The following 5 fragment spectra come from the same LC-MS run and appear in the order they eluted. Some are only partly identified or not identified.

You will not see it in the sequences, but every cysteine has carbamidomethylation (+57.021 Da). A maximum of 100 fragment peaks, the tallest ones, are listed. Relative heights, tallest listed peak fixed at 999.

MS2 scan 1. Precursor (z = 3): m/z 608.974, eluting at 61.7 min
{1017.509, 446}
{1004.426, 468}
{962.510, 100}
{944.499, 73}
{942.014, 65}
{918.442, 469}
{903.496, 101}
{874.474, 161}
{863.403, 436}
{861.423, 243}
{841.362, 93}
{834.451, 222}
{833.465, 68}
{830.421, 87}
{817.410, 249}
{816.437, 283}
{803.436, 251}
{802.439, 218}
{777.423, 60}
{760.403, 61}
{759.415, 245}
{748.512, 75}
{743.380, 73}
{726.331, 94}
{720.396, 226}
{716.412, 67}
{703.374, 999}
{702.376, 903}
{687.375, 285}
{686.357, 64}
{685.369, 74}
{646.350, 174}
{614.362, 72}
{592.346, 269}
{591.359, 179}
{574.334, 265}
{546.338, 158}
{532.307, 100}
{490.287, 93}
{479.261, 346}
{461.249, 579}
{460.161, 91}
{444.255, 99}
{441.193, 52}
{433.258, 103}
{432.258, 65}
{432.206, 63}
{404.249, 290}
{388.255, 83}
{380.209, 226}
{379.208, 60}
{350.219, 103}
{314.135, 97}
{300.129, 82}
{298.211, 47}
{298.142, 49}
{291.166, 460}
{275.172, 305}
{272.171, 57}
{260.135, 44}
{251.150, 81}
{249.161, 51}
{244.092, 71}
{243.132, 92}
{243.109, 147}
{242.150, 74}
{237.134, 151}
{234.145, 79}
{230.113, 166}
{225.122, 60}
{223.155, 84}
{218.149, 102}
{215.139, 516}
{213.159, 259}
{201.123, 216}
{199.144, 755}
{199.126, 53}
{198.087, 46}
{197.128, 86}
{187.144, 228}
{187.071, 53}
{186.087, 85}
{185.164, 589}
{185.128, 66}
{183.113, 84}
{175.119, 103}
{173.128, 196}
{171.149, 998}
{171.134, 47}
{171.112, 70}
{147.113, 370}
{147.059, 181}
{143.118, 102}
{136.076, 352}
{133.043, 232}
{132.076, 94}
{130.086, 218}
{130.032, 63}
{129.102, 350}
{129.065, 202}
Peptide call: EIVHIQGGQCGNQIGSK
Probability: 70%
Ion assignments:
| m/z | ion |
|---|---|
| 129.10 | y1-H2O |
| 130.09 | y1-NH3 |
| 133.04 | immonium C(cam) |
| 147.11 | y1 |
| 215.14 | a2 |
| 225.12 | b2-H2O |
| 234.15 | y2 |
| 243.11 | int(QGG) |
| 243.13 | b2 |
| 291.17 | y3 |
| 300.13 | int(GNQ) |
| 350.22 | int(IVH) |
| 379.21 | int(HIQ) |
| 380.21 | b7-H2O^2 |
| 404.25 | y4 |
| 432.21 | y8^2 |
| 460.16 | int(QCGN) |
| 461.25 | b4-H2O |
| 479.26 | b4 |
| 532.31 | y5 |
| 574.33 | b5-H2O |
| 592.35 | b5 |
| 646.35 | y6 |
| 685.37 | y7-H2O |
| 703.37 | y7 |
| 720.40 | b6 |
| 759.42 | b7-H2O |
| 760.40 | b7-NH3 |
| 777.42 | b7 |
| 816.44 | b8-H2O |
| 817.41 | b8-NH3 |
| 834.45 | b8 |
| 863.40 | y8 |
| 944.50 | b9-H2O |
| 962.51 | b9 |

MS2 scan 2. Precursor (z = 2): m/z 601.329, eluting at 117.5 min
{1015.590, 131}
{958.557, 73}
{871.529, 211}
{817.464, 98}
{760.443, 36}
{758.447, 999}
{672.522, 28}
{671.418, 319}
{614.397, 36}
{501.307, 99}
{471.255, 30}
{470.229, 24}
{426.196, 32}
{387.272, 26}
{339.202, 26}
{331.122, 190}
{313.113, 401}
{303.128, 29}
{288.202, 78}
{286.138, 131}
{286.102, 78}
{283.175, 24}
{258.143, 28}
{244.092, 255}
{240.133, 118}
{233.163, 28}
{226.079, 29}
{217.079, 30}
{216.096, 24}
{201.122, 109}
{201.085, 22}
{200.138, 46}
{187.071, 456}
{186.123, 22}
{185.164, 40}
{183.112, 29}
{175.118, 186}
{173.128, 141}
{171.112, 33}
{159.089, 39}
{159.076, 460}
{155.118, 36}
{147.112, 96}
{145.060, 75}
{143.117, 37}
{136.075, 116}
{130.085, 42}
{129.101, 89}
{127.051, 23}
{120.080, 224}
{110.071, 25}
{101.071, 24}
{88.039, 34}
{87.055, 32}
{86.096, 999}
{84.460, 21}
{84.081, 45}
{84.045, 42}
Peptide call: DAGSISGLNVLR
Probability: 75%
Ion assignments:
| m/z | ion |
|---|---|
| 86.10 | immonium L/I |
| 87.06 | immonium N |
| 88.04 | a1 |
| 127.05 | int(GS-H2O) |
| 143.12 | int(GL-CO) |
| 145.06 | int(GS) |
| 159.08 | a2 |
| 171.11 | int(GL) |
| 173.13 | int(SI-CO) |
| 175.12 | y1 |
| 183.11 | int(SI-H2O) |
| 187.07 | b2 |
| 201.12 | int(SI) |
| 216.10 | a3 |
| 226.08 | b3-H2O |
| 240.13 | int(GSI-H2O) |
| 244.09 | b3 |
| 258.14 | int(GSI) |
| 288.20 | y2 |
| 303.13 | a4 |
| 313.11 | b4-H2O |
| 331.12 | b4 |
| 387.27 | y3 |
| 426.20 | b5-H2O |
| 501.31 | y4 |
| 614.40 | y5 |
| 671.42 | y6 |
| 758.45 | y7 |
| 871.53 | y8 |
| 958.56 | y9 |
| 1015.59 | y10 |

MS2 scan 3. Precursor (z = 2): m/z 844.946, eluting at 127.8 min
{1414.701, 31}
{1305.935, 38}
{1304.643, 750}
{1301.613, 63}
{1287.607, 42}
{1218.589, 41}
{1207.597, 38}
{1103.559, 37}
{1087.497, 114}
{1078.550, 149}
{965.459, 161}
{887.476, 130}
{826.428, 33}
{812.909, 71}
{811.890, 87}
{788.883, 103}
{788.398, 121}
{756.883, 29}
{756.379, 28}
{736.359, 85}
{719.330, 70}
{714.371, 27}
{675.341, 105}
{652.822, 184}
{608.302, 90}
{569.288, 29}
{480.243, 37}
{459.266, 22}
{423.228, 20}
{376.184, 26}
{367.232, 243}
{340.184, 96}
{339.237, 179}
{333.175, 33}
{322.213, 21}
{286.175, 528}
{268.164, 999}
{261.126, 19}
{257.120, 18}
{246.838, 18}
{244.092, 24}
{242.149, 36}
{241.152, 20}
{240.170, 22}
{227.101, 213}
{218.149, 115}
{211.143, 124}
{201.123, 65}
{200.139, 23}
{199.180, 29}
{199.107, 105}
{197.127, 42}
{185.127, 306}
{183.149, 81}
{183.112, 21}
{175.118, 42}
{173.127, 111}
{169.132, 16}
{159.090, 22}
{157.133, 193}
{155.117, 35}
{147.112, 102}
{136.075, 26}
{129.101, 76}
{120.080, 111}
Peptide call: ALTVPELTQQM(+15.99)WGAK
Probability: 70%
Ion assignments:
| m/z | ion |
|---|---|
| 129.10 | y1-H2O |
| 147.11 | y1 |
| 157.13 | a2 |
| 159.09 | immonium W |
| 185.13 | b2 |
| 200.14 | y2-H2O |
| 201.12 | y2-NH3 |
| 218.15 | y2 |
| 268.16 | b3-H2O |
| 286.18 | b3 |
| 367.23 | b4-H2O |
| 652.82 | y11^2 |
| 719.33 | y6-NH3 |
| 736.36 | y6 |
| 965.46 | y8 |
| 1078.55 | y9 |
| 1207.60 | y10 |
| 1287.61 | y11-NH3 |
| 1304.64 | y11 |
| 1414.70 | b12 |

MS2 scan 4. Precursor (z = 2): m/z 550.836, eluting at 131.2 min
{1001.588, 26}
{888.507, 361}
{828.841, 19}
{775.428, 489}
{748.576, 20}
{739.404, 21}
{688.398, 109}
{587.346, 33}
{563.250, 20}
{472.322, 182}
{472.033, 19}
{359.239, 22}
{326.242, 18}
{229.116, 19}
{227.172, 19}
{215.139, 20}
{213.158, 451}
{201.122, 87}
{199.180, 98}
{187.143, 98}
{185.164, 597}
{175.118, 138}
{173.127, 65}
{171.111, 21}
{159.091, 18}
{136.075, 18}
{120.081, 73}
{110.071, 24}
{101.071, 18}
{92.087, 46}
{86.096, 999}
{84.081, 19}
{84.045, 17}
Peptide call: VLISTDLLAR
Probability: 75%
Ion assignments:
| m/z | ion |
|---|---|
| 86.10 | immonium L/I |
| 173.13 | int(IS-CO) |
| 175.12 | y1 |
| 185.16 | a2 |
| 199.18 | int(LI-CO) |
| 201.12 | int(IS) |
| 213.16 | b2 |
| 227.17 | int(LI) |
| 229.12 | int(DL) |
| 326.24 | b3 |
| 359.24 | y3 |
| 472.32 | y4 |
| 587.35 | y5 |
| 688.40 | y6 |
| 775.43 | y7 |
| 888.51 | y8 |
| 1001.59 | y9 |

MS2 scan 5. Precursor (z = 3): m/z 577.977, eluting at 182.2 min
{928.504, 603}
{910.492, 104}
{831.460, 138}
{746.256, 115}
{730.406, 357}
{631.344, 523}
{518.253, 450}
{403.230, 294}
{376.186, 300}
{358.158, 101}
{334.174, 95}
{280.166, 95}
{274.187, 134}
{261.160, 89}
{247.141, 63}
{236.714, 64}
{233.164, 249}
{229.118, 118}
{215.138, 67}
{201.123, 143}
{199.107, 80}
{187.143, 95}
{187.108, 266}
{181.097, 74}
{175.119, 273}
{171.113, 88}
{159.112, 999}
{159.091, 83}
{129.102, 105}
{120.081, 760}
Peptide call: unknown

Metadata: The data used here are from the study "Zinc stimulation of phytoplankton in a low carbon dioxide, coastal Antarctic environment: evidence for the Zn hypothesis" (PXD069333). Shipboard incubation experiments with natural coastal Antarctic phytoplankton communities tested whether zinc, iron and vitamin B12 limit growth. Seawater was amended with iron, zinc, B12, combinations, or the iron chelator desferrioxamine B, and the biomass was analysed by metaproteomics to detect zinc and iron stress proteins. Experimental condition: organism: marine phytoplankton community (marine metagenome); material: seawater particulate biomass on GFF filter; setting: coastal Antarctic surface ocean, shipboard incubation. For digestion, trypsin was used. Spectra from Orbitrap Fusion.